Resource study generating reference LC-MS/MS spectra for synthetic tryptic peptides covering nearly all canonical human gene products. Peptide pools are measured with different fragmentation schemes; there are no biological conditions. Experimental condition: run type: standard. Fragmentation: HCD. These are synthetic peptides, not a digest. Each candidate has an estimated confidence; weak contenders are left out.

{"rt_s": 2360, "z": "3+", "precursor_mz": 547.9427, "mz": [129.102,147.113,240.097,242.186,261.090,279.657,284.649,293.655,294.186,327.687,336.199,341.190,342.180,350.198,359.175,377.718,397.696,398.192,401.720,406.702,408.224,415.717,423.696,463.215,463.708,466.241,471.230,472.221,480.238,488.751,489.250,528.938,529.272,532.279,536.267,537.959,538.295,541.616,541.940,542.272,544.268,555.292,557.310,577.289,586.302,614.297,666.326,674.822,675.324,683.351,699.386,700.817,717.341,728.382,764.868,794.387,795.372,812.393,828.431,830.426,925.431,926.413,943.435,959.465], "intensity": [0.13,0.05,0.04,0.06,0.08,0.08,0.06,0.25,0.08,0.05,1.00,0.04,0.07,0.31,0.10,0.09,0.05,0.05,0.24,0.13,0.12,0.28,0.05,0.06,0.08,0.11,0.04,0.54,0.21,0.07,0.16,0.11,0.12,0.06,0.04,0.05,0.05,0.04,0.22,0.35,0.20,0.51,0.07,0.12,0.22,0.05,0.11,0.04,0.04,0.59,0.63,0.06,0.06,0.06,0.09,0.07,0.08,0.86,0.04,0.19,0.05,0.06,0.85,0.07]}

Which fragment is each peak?
147.113 y1, 408.224 y3, 555.292 y4, 683.351 y5, 342.180 y5++, 812.393 y6, 406.702 y6++, 943.435 y7, 472.221 y7++, 577.289 y9++, 700.817 y11++, 764.868 y12++, 242.186 b2, 489.250 b4, 586.302 b5, 293.655 b5++, 699.386 b6, 350.198 b6++, 830.426 b7, 415.717 b7++, 959.465 b8, 480.238 b8++, 544.268 b9++, 674.822 b11++, 129.102 y1-H2O, 666.326 y5-NH3, 794.387 y6-H2O, 795.372 y6-NH3, 397.696 y6-H2O++, 925.431 y7-H2O, 926.413 y7-NH3, 463.215 y7-H2O++, 463.708 y7-NH3++, 284.649 b5-H2O++, 341.190 b6-H2O++, 541.940 p-H2O+++, 542.272 p-NH3+++, 261.090 internal ME, 471.230 internal PIME, 675.324 b11++ isotope

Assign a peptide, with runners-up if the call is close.
LKC[+57.0215]SPIMEQFNFK
Probability: 0.99